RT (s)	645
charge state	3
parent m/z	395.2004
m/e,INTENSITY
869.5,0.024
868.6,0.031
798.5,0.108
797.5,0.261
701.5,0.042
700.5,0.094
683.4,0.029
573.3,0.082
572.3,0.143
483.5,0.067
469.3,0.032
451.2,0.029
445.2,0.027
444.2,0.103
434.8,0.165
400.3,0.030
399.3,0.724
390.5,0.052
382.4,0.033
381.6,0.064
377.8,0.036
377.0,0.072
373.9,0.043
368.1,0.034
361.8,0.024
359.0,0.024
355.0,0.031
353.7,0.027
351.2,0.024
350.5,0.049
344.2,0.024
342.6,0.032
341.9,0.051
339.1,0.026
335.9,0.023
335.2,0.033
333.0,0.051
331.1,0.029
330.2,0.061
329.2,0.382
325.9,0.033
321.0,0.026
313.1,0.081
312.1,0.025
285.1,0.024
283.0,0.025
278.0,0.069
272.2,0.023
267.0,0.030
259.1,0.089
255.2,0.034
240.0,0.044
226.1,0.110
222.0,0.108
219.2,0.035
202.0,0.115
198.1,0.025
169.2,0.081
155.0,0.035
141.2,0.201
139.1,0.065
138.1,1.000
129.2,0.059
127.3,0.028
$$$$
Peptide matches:
1. AM(ox)PAPQKDGPR | 99%
Mods: oxidation on M2 | Elemental formula: C49H82N16O16S | Bond coverage: 8 of 10 | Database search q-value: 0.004 | Source protein: Translation initiation factor IF-3 (infC, A0A1S1P1F3) | Residues: 3-13 | Protein's organism: Methylorubrum extorquens
What each peak is:
y7++	399.3
y3	329.2
y7	797.5
y8++	434.8
y5	572.3
y7 13C	798.5
y4	444.2
y6	700.5
y9++	483.5
y6 13C	701.5
b2	219.2
y2-NH3	255.2
y4 13C	445.2
y2	272.2

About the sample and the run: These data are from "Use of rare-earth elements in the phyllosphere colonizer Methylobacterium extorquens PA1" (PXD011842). Taxon: Methylorubrum extorquens PA1. Conditions of this sample: strain: PA1; material: bacterial cells; setting: in planta (Arabidopsis thaliana phyllosphere). Proteins were digested with trypsin. MS2 spectra: HCD, acquired on Orbitrap Fusion. Fragment tolerance: 0.5 m/z.